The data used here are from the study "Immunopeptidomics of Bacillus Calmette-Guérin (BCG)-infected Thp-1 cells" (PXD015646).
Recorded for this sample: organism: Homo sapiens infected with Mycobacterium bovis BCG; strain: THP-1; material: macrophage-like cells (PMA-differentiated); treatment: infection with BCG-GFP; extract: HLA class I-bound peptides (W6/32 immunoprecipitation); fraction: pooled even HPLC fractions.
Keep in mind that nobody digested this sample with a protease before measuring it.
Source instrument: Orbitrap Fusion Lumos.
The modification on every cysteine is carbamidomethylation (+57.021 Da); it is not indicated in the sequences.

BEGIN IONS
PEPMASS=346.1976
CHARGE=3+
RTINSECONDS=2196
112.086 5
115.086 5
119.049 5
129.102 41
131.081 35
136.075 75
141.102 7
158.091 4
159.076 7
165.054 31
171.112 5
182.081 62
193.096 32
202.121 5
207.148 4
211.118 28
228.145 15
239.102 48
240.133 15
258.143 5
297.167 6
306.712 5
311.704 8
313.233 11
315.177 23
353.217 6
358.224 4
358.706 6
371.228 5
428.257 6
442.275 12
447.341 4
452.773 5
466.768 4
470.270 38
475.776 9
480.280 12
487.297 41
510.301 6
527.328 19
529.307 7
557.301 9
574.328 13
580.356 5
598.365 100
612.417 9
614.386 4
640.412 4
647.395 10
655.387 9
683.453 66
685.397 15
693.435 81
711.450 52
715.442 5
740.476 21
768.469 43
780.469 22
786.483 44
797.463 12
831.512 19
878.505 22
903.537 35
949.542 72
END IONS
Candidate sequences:
  SARLEKLGY	near certain, 99%
PTMs: none
Molecular formula: C46H77N13O14
Calculated mass: 1035.5713 Da
Mass error: -0.3 ppm
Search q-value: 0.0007
Neutral mass: 1035.571 Da
Ion assignments: y1 at 182.081; y2 at 239.102; y4 at 480.280; y7 at 878.505; y8 at 949.542; b2 at 159.076; b3 at 315.177; b3++ at 158.091; b4 at 428.257; b5 at 557.301; b6 at 685.397; b3-H2O at 297.167; b7-H2O at 780.469; a2 at 131.081; a5 at 529.307; int. LEK-H2O at 353.217; int. LEK at 371.228; int. ARLE at 470.270; int. RLEK at 527.328; immonium R-NH3 at 112.086; immonium Y at 136.075